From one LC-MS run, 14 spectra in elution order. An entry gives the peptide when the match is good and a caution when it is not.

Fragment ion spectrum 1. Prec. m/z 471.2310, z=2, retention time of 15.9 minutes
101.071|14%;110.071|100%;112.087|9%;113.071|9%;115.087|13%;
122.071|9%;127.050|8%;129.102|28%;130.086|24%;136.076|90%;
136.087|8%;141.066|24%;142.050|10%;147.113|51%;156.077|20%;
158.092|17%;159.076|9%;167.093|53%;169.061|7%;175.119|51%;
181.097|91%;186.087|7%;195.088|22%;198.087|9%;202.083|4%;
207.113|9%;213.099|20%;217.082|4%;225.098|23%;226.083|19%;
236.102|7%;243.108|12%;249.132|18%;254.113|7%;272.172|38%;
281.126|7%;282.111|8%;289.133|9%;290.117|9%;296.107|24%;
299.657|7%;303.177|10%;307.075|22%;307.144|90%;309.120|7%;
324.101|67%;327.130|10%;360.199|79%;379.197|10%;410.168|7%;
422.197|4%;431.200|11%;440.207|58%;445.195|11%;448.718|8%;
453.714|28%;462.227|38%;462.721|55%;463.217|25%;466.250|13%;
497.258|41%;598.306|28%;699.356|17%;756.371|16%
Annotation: y1 at 175.119; y2 at 303.177; y3 at 360.199; y4 at 497.258; y4²⁺ at 249.132; y5 at 598.306; y5²⁺ at 299.657; y6 at 699.356; y7 at 756.371; b1 at 186.087; b2 at 243.108; b2-H2O at 225.098; b2-NH3 at 226.083; b3-NH3 at 327.130; a1 at 158.092; precursor-H2O²⁺ at 462.227; precursor-NH3²⁺ at 462.721; imm(Q) at 101.071; imm(H) at 110.071; imm(R-NH3) at 112.087
Best hit: [Carbamidomethyl]-QGTTHGQR
Reliability: 0.80
Precursor neutral mass: 940.447 Da

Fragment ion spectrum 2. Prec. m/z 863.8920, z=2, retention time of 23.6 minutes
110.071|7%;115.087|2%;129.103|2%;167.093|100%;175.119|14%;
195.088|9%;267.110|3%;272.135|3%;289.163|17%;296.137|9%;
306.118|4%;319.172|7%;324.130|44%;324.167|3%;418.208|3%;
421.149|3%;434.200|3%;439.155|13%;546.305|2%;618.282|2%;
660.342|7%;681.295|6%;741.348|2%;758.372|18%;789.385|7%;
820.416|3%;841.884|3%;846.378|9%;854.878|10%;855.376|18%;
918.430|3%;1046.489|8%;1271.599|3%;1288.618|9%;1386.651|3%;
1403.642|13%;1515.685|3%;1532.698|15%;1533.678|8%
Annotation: y1 at 175.119; y2 at 289.163; y3 at 418.208; y4 at 546.305; y5 at 660.342; y6 at 789.385; y7 at 918.430; y8 at 1046.489; y10 at 1288.618; y11 at 1403.642; y12 at 1532.698; b1 at 195.088; b2 at 324.130; b3 at 439.155; b5 at 681.295; y2-NH3 at 272.135; y10-NH3 at 1271.599; y12-NH3 at 1515.685; b2-H2O at 306.118; b3-H2O at 421.149; a1 at 167.093; a2 at 296.137; precursor-H2O²⁺ at 854.878; precursor-NH3²⁺ at 855.376; imm(H) at 110.071
Best hit: [Carbamidomethyl]-HEDNKQEENKENR
Reliability: 0.50
Other contenders: H[Carbamidomethyl]EDNKQEENKENR 0.40
Same sequence; the site is what is uncertain.
Protein match: Filaggrin (FLG, P20930) | Residues: 110-122 | Precursor neutral mass: 1725.769 Da

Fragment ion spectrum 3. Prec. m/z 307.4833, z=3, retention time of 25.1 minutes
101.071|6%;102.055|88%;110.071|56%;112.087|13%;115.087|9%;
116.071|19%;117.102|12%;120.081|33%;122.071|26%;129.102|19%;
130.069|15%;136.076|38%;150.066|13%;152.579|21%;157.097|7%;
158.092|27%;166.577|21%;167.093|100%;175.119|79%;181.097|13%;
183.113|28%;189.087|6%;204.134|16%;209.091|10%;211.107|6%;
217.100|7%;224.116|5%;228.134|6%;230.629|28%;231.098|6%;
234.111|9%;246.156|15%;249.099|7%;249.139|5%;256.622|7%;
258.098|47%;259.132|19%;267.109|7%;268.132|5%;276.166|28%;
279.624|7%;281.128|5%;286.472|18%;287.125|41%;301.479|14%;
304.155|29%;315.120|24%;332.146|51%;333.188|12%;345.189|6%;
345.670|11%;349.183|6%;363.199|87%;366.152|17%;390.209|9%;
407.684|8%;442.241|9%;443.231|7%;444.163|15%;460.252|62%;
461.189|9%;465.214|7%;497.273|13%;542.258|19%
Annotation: y1 at 175.119; y2 at 276.166; y3 at 363.199; y4 at 460.252; y4²⁺ at 230.629; b2 at 332.146; b2²⁺ at 166.577; b3 at 461.189; b3²⁺ at 231.098; b4²⁺ at 279.624; y1-NH3 at 158.092; y3-H2O at 345.189; y4-H2O at 442.241; a1 at 167.093; a2 at 304.155; precursor-H2O³⁺ at 301.479; internal-ST at 189.087; internal-HE-H2O at 249.099; internal-HE at 267.109; imm(E) at 102.055; imm(H) at 110.071; imm(R-NH3) at 112.087
Best hit: [Carbamidomethyl]-HHEPSTR
Reliability: 0.45
Other contenders: HH[Carbamidomethyl]EPSTR 0.15; H[Carbamidomethyl]HEPSTR 0.10
Same sequence; the site is what is uncertain.
Precursor neutral mass: 919.428 Da

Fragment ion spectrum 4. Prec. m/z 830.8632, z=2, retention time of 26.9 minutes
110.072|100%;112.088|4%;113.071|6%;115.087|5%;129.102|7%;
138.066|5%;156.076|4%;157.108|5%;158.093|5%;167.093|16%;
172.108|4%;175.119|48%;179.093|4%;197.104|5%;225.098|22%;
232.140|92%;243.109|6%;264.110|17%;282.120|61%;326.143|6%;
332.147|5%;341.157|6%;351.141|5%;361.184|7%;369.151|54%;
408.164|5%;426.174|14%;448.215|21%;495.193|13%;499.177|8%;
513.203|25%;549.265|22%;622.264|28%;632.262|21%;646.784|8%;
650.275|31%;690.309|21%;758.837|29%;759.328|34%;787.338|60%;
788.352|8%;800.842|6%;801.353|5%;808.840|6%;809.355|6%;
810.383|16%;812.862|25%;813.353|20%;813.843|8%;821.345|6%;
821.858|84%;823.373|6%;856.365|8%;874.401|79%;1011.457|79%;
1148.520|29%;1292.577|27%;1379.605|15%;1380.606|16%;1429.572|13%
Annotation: y1 at 175.119; y2 at 232.140; y3 at 361.184; y4 at 448.215; y5 at 549.265; y8 at 874.401; y9 at 1011.457; y10 at 1148.520; y12 at 1292.577; y12²⁺ at 646.784; y13 at 1379.605; y13²⁺ at 690.309; y14²⁺ at 758.837; b3 at 282.120; b4 at 369.151; b5 at 426.174; b6 at 513.203; b14 at 1429.572; y1-H2O at 157.108; y1-NH3 at 158.093; b3-H2O at 264.110; b4-H2O at 351.141; b5-H2O at 408.164; b6-H2O at 495.193; a4 at 341.157; precursor-H2O²⁺ at 821.858; internal-HS-CO at 197.104; internal-HS at 225.098; internal-SHT at 326.143; imm(H) at 110.072; imm(R-NH3) at 112.088; y13+i at 1380.606
Best hit: SGHSGSHHSHTTSQ[Deamidated]GR
Reliability: 0.99
Elemental formula: C64H97N27O26 | Calculated monoisotopic mass: 1659.7098 Da | Protein match: Filaggrin (FLG, P20930) | Precursor neutral mass: 1659.712 Da

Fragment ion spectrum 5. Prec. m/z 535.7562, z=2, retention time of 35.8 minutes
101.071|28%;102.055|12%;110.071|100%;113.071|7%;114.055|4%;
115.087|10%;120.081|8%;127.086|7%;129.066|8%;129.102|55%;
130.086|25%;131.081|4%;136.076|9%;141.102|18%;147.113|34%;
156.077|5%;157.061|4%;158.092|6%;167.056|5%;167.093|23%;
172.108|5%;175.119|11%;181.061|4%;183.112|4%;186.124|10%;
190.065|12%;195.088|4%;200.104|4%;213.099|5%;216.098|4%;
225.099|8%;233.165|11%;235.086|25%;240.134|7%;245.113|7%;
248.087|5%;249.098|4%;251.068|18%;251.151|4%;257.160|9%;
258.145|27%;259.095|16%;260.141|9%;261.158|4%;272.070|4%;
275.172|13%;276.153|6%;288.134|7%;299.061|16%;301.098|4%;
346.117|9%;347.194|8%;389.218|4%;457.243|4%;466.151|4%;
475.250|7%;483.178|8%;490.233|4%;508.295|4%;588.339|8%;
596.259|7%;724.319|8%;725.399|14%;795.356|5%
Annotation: y1 at 147.113; y2 at 276.153; y3 at 347.194; y4 at 475.250; y5 at 588.339; y6 at 725.399; b2 at 346.117; b3 at 483.178; b4 at 596.259; b5 at 724.319; b6 at 795.356; y1-H2O at 129.102; y1-NH3 at 130.086; y2-H2O at 258.145; y4-H2O at 457.243; b3-NH3 at 466.151; a1 at 190.065; imm(Q) at 101.071; imm(E) at 102.055; imm(H) at 110.071
Best hit: [Carbamidomethyl]-C[Carbamidomethyl]QHLQAEK
Reliability: 0.70
Precursor neutral mass: 1069.498 Da

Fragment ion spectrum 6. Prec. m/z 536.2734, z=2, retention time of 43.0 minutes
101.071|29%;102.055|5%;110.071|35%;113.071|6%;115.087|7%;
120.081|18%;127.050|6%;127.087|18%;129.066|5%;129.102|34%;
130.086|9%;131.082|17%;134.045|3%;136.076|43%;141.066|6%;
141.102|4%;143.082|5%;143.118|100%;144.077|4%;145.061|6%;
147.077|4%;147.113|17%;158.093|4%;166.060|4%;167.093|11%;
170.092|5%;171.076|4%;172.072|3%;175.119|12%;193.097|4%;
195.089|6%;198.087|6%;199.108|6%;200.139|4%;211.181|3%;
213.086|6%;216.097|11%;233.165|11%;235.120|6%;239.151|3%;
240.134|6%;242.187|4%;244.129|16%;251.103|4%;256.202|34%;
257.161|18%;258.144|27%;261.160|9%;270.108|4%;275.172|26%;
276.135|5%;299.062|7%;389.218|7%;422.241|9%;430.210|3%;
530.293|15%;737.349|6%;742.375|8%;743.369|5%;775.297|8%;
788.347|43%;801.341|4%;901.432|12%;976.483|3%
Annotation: y1 at 175.119; y7 at 788.347; y8 at 901.432; y1-NH3 at 158.093; a1 at 143.118; a2 at 256.202; imm(H) at 110.071
Best hit: [Carbamidomethyl]-IIGGHTC[Carbamidomethyl]TR
Reliability: 0.40
Precursor neutral mass: 1070.532 Da

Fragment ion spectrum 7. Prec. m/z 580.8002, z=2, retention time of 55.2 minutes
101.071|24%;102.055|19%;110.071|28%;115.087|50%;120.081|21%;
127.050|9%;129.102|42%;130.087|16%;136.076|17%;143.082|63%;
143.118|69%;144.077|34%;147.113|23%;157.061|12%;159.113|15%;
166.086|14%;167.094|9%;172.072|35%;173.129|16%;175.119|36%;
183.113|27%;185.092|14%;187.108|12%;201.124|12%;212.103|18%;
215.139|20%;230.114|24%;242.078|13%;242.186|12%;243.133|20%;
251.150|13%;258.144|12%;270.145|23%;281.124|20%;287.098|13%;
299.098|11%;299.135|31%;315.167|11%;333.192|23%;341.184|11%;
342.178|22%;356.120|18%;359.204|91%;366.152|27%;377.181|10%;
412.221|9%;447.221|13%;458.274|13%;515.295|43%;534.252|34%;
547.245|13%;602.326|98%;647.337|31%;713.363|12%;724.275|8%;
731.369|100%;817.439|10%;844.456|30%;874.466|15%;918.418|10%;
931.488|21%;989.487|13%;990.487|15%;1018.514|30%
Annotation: y1 at 175.119; y3 at 359.204; y4 at 458.274; y5 at 515.295; y6 at 602.326; y7 at 731.369; y8 at 844.456; y3-NH3 at 342.178; y7-H2O at 713.363; b3-H2O at 299.135; b4-H2O at 412.221; a1 at 101.071; internal-SGVP at 341.184; imm(E) at 102.055
Best hit: [Carbamidomethyl]-ASTLESGVPSR
Reliability: 0.40
Other contenders: [Carbamidomethyl]-ATSLESGVPSR 0.30
These differ by one swap of neighbours.
Precursor neutral mass: 1159.586 Da

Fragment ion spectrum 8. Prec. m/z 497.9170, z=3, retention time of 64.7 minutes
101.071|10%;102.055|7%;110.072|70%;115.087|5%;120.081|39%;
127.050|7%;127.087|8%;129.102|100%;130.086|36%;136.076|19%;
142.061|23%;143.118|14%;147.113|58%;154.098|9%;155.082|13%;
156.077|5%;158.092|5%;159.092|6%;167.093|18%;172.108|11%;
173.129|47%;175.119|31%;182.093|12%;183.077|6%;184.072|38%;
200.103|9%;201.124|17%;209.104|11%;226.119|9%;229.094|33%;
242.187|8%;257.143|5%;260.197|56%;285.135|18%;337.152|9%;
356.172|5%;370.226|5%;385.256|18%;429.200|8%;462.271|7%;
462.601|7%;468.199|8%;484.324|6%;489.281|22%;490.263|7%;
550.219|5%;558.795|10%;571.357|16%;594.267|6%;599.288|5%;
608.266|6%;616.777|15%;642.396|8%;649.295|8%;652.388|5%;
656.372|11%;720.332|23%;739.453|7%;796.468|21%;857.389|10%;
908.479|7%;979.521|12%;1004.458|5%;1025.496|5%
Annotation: y1 at 147.113; y2 at 260.197; y7 at 908.479; y8 at 979.521; y8²⁺ at 490.263; y9²⁺ at 558.795; b2 at 229.094; b10²⁺ at 616.777; y1-H2O at 129.102; y1-NH3 at 130.086; y2-H2O at 242.187; b10-NH3²⁺ at 608.266; internal-FHA at 356.172; imm(H) at 110.072; imm(F) at 120.081; imm(Y) at 136.076
Best hit: [Carbamidomethyl]-GNFHAVYRDDLK
Reliability: 0.70
Precursor neutral mass: 1490.729 Da

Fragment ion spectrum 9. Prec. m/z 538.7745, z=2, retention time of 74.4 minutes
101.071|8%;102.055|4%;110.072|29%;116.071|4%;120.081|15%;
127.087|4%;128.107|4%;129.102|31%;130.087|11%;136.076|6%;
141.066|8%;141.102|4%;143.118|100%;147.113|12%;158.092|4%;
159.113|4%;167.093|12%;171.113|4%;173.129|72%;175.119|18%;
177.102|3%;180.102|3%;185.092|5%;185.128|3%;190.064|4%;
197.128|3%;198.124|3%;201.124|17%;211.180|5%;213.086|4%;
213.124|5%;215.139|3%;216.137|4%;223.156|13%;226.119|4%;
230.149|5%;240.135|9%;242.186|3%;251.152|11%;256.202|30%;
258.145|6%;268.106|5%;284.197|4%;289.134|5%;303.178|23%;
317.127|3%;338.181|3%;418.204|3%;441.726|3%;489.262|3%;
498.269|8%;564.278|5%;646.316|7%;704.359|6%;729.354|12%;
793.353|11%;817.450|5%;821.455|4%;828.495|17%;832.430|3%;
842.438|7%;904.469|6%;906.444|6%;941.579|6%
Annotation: y1 at 175.119; y2 at 303.178; y3 at 418.204; y5 at 646.316; y6 at 793.353; y7 at 906.444; b1 at 171.113; b2 at 284.197; y1-NH3 at 158.092; y6-CH4SO at 729.354; y7-CH4SO at 842.438; a1 at 143.118; a2 at 256.202; imm(Q) at 101.071
Best hit: [Carbamidomethyl]-LLM[Oxidation]LDDQR
Reliability: 0.90
Elemental formula: C44H77N13O16S | Calculated monoisotopic mass: 1075.5332 Da | Protein match: Lysosomal acid glucosylceramidase (GBA1, P04062) | Residues: 317-324 | Precursor neutral mass: 1075.534 Da

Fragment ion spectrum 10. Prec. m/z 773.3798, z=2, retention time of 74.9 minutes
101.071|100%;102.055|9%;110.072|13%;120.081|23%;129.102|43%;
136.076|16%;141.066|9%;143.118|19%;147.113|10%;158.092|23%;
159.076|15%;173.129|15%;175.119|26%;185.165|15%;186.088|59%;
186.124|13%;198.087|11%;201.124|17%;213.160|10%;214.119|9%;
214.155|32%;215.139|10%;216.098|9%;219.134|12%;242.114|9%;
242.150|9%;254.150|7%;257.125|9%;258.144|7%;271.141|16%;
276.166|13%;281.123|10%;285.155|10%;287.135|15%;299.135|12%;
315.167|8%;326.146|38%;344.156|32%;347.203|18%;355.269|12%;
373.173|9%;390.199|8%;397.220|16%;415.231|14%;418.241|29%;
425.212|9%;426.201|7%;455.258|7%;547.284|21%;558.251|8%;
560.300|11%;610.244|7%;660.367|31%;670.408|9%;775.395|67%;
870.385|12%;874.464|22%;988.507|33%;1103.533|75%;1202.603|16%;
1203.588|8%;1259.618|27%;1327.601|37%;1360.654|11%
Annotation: y1 at 175.119; y2 at 276.166; y3 at 347.203; y4 at 418.241; y5 at 547.284; y6 at 660.367; y7 at 775.395; y8 at 874.464; y9 at 988.507; y10 at 1103.533; y11 at 1202.603; y12 at 1259.618; b2 at 186.088; b3 at 287.135; b4 at 344.156; b6 at 558.251; b4-H2O at 326.146; b5-H2O at 425.212; a1 at 101.071; a2 at 158.092; internal-GT-H2O at 141.066; internal-GT at 159.076; internal-NV-CO at 186.124; internal-GTG-H2O at 198.087; internal-NV at 214.119; internal-GTG at 216.098; internal-TGV at 258.144; internal-GTGV at 315.167; internal-TGVD at 373.173; imm(E) at 102.055
Best hit: [Carbamidomethyl]-AGTGVDNVDLEAATR
Reliability: 0.70
Precursor neutral mass: 1544.745 Da

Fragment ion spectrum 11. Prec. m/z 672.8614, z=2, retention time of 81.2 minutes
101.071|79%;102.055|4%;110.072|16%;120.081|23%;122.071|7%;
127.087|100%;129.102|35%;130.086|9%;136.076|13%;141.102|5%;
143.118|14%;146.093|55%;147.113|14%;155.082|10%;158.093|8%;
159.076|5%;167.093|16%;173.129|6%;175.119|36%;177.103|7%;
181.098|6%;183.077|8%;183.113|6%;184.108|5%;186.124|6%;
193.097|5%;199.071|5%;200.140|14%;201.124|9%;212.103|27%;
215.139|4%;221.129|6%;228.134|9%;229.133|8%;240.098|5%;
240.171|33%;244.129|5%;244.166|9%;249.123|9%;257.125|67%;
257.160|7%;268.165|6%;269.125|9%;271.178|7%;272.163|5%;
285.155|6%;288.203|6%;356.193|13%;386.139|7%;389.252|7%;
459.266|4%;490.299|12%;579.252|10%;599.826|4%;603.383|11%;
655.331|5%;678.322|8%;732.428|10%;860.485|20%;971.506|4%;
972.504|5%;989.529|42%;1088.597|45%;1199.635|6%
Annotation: y1 at 175.119; y2 at 288.203; y3 at 389.252; y4 at 490.299; y5 at 603.383; y6 at 732.428; y7 at 860.485; y8 at 989.529; y9 at 1088.597; b2 at 257.125; b3 at 356.193; y1-NH3 at 158.093; y2-NH3 at 271.178; y8-NH3 at 972.504; y10-NH3 at 1199.635; y10-H2O²⁺ at 599.826; b2-NH3 at 240.098; a1 at 101.071; a2 at 229.133; internal-QV-CO at 200.140; internal-LT at 215.139; internal-QV at 228.134; imm(E) at 102.055
Best hit: [Carbamidomethyl]-AQVEQELTTLR
Reliability: 0.70
Precursor neutral mass: 1343.708 Da

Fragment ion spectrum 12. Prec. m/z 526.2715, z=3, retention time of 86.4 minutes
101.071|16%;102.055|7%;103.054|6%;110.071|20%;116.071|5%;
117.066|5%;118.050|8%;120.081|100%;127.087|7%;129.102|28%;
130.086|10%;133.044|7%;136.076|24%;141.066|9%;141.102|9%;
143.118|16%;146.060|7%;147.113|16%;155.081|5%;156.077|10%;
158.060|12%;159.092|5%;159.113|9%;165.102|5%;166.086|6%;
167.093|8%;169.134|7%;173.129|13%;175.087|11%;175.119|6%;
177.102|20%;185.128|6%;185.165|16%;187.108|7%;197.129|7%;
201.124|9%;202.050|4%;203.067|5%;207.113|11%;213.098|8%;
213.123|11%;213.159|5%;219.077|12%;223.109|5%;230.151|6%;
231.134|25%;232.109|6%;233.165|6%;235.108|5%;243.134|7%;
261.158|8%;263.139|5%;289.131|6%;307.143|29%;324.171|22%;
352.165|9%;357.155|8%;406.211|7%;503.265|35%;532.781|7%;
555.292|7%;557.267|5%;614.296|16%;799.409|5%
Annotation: y1 at 147.113; y2 at 307.143; y3 at 406.211; y4 at 503.265; b6 at 799.409; y1-H2O at 129.102; y1-NH3 at 130.086; y2-H2O at 289.131; y5-NH3 at 614.296; imm(Q) at 101.071; imm(E) at 102.055; imm(H) at 110.071; imm(F) at 120.081; imm(C(cam)) at 133.044
Best hit: KH[Carbamidomethyl]IEFSFQPVC[Carbamidomethyl]K
Reliability: 0.30
Other contenders: [Carbamidomethyl]-KHIEFSFQPVC[Carbamidomethyl]K 0.05
Same sequence; the site is what is uncertain.
Precursor neutral mass: 1575.793 Da

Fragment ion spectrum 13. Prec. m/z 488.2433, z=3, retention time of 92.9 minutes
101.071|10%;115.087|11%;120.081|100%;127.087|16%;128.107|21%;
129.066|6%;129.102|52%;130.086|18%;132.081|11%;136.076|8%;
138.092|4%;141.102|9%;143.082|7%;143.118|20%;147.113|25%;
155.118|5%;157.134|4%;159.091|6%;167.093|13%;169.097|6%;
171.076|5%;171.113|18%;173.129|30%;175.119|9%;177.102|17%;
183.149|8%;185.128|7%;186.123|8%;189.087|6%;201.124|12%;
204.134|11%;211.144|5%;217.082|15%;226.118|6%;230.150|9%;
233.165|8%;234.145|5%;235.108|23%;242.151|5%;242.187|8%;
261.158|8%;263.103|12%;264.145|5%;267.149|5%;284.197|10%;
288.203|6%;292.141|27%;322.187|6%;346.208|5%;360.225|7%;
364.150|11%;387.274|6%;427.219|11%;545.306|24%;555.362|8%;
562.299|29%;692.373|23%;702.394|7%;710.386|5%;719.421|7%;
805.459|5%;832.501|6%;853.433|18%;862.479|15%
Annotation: y1 at 147.113; y2 at 261.158; y5 at 562.299; y7 at 853.433; y7²⁺ at 427.219; b2 at 201.124; y1-H2O at 129.102; y1-NH3 at 130.086; a2 at 173.129; internal-TDF at 364.150; imm(F) at 120.081
Best hit: VTDFFPH[Carbamidomethyl]PGFNK
Reliability: 0.40
Precursor neutral mass: 1461.708 Da

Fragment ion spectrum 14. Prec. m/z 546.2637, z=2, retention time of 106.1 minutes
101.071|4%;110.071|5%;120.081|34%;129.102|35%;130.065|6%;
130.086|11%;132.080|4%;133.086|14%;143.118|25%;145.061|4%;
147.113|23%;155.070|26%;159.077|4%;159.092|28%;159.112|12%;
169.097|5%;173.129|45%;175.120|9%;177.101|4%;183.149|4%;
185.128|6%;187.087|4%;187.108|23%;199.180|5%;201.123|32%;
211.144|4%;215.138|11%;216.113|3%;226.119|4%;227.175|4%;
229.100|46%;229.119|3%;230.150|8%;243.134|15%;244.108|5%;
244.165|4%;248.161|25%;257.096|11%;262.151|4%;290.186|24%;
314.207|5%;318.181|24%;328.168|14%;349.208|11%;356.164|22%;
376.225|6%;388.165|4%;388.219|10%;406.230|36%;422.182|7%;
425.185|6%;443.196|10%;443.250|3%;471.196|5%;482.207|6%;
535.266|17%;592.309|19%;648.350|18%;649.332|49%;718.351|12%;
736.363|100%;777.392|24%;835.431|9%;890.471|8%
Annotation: y1 at 147.113; y2 at 248.161; y3 at 349.208; y4 at 406.230; y5 at 592.309; y6 at 649.332; y7 at 736.363; y8 at 835.431; b2 at 257.096; b3 at 356.164; b4 at 443.196; y1-H2O at 129.102; y1-NH3 at 130.086; y2-H2O at 230.150; y4-H2O at 388.219; y7-H2O at 718.351; b4-H2O at 425.185; b5-H2O at 482.207; a2 at 229.100; a3 at 328.168; internal-SG at 145.061; internal-GT at 159.077; internal-VS-CO at 159.112; internal-VS-H2O at 169.097; internal-VS at 187.108; internal-GW-CO at 216.113; internal-GW at 244.108; internal-SGWG at 388.165; imm(W) at 159.092
Best hit: C[Pyro-carbamidomethyl]LVSGWGTTK
Reliability: 0.75
Precursor neutral mass: 1090.513 Da

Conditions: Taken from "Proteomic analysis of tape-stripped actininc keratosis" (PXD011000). The sample is from Homo sapiens. Conditions of this sample: material: skin stratum corneum (tape strip); clinical group: actinic keratosis lesion. The proteins had been digested by trypsin. Instrument used: Q Exactive. Fragmentation used: HCD.